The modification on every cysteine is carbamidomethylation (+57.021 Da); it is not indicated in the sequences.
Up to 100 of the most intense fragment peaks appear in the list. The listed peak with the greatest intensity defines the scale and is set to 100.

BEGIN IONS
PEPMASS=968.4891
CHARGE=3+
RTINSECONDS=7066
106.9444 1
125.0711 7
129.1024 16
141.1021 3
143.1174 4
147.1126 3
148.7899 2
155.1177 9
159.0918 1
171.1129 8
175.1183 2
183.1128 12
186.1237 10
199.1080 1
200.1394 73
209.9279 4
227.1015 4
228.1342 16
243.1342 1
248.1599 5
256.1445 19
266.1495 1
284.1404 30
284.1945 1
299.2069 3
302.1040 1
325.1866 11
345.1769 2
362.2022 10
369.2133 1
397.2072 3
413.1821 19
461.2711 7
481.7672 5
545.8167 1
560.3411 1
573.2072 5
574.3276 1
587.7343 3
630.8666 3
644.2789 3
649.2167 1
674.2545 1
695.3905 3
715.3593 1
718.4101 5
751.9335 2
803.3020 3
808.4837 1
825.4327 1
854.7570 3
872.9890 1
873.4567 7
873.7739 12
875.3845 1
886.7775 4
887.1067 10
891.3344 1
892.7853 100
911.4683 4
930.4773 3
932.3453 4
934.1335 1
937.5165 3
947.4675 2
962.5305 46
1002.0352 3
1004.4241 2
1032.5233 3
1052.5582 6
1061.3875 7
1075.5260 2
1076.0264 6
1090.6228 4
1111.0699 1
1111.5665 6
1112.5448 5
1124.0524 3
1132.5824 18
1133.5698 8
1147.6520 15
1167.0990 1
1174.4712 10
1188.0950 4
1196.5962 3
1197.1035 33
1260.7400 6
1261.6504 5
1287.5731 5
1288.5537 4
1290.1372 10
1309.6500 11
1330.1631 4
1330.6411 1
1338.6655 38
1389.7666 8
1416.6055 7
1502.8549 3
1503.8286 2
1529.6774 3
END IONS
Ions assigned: 129.1024: y1-H2O, 143.1174: internal LG-CO, 147.1126: y1, 159.0918: immonium W, 171.1129: internal LG, 186.1237: internal GK, 200.1394: a2, 228.1342: b2, 243.1342: internal EL, 248.1599: y2, 256.1445: internal PW-CO, 284.1404: internal PW, 299.2069: internal LGK, 325.1866: b3, 345.1769: y3-NH3, 362.2022: y3, 413.1821: internal PWE, 461.2711: y4, 481.7672: y9²⁺, 545.8167: y10²⁺, 560.3411: y5, 574.3276: y11²⁺, 630.8666: y12²⁺, 695.3905: y13²⁺, 718.4101: y7, 751.9335: y14²⁺, 803.3020: internal PWECTE, 808.4837: y15²⁺, 872.9890: y16²⁺, 930.4773: y24³⁺, 937.5165: y17²⁺, 962.5305: y9, 1002.0352: y18²⁺, 1052.5582: y19²⁺, 1090.6228: y10, 1124.0524: y20-NH3²⁺, 1132.5824: y20²⁺, 1147.6520: y11, 1188.0950: y21-H2O²⁺, 1197.1035: y21²⁺, 1260.7400: y12, 1290.1372: y22²⁺, 1330.1631: y23-NH3²⁺, 1338.6655: y23²⁺, 1389.7666: y13, 1502.8549: y14
Interpretation: NLPWECTEEELIELGKPFGTVVNTK
Reliability: secure
Molecular formula: C130H203N31O42S
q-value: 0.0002
Stretches of unproven order: P17-F18, G19-T20

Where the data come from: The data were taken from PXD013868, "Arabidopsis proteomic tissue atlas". Sampled organism(s): Arabidopsis thaliana. Experimental condition: strain: Columbia-0; genotype: wild type. Cleavage enzyme: trypsin. Instrument: Q Exactive HF, HCD.